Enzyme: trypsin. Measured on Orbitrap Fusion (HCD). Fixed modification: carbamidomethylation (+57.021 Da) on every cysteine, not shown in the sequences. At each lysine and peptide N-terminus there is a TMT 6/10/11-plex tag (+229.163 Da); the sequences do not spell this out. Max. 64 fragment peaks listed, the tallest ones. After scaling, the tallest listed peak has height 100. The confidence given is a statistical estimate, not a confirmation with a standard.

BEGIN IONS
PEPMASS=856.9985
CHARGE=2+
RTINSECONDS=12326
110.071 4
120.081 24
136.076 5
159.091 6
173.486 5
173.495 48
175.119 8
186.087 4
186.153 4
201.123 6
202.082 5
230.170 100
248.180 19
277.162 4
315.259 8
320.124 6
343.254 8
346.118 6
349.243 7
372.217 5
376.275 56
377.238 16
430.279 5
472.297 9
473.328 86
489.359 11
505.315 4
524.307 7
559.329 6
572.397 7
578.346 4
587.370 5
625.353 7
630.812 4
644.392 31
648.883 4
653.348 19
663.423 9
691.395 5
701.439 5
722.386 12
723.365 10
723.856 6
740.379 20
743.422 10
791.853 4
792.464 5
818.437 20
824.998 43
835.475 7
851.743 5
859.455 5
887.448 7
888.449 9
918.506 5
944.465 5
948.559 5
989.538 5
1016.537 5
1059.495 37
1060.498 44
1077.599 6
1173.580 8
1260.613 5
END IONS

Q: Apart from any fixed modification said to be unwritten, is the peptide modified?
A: Yes. Modification entry: oxidation on M8.

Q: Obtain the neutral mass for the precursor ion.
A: The neutral mass is 1711.982 Da, from (m/z − 1.00728) × 2.

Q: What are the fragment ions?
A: y1 at 376.275 | y2 at 489.359 | b1 at 343.254 | b2 at 472.297 | b3 at 559.329 | b4 at 722.386 | b5 at 835.475 | b6 at 948.559 | b7 at 1077.599 | y3-CH4SO at 572.397 | y4-CH4SO at 701.439 | a1 at 315.259 | precursor-CH4SO²⁺ at 824.998 | immonium Y at 136.076 | intact tag at 230.170

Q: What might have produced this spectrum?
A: {"IESYIIEM[+15.9949]LK": "very strong, 99%"}

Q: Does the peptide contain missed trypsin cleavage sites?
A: None were missed.

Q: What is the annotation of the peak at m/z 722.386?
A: Identity of m/z 722.386: b4 - the first 4 residues (IESY), charge 1+.

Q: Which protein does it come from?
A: Titin (A0A480SN35), residues 8790 to 8799 (other genes whose proteins hold it: 18).